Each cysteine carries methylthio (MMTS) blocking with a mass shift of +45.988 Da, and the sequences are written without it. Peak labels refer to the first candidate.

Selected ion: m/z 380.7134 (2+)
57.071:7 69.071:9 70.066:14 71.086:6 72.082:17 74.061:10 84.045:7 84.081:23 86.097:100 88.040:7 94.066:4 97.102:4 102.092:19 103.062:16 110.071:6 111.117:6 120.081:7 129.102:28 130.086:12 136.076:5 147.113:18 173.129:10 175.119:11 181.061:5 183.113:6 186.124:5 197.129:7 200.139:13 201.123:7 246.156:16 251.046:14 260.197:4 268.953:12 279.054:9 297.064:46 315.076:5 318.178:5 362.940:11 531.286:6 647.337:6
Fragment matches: y1 +K 147.113, y3 +GN 318.178, y6 +SIE 647.337, b2 +IS 201.123, y1-H2O 129.102, y1-NH3 130.086, b2-H2O 183.113, a2 173.129, imm E-H2O 84.045, imm K-NH3 84.081, imm L/I 86.097
Assignment: ISIEGNK - probable, 95%
Mods: none; Chemical formula: C32H57N9O12; Error: -0.6 ppm; Cleavages seen: 4 of 6; Protein: Protein IWS1 homolog (IWS1, Q96ST2); Taxon: Homo sapiens

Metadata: The biological source of the sample is Homo sapiens. The peptides come from proteins digested with trypsin. Instrument used: Q Exactive. Fragmentation used: HCD.